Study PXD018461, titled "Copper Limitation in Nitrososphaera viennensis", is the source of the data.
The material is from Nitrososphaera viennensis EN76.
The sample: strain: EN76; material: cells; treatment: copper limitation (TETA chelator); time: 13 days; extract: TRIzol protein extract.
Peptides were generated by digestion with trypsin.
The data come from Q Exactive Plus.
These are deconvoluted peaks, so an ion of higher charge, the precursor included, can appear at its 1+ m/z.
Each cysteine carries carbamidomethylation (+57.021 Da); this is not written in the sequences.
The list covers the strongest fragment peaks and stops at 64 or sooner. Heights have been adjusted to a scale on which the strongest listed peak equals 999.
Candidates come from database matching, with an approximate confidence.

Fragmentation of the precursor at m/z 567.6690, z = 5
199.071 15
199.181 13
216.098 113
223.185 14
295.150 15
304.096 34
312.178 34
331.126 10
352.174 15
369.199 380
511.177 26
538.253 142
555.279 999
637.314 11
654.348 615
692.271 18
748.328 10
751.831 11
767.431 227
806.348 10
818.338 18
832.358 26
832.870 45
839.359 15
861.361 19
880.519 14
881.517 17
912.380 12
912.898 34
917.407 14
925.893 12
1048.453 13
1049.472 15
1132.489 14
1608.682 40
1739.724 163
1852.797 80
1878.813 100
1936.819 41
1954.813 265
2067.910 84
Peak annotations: y2 +HR = 312.178, y3 +G = 369.199, y4 +W = 555.279, y5 +V = 654.348, y6 +I = 767.431, y7 +I = 880.519, b2 +SQ = 216.098, b3 +D = 331.126, b7 = 839.359, b16²⁺ = 912.380, b17 +M = 1954.813, b18 +I = 2067.910, y2-NH3 = 295.150, y3-NH3 = 352.174, y4-NH3 = 538.253, y5-NH3 = 637.314, b2-NH3 = 199.071, b13-H2O²⁺ = 751.831, b17-H2O = 1936.819, MDG internal = 304.096, DEEH internal = 511.177
Best match: SQDEEHIGHVMKEMDGMIIVWGHR (highly likely)
Mods: none
Calculated mass: 2833.3098 Da
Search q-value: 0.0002
Species: Nitrososphaera viennensis
Order not shown by the fragments: S1-Q2, E4-I7, G8-G16, H23-R24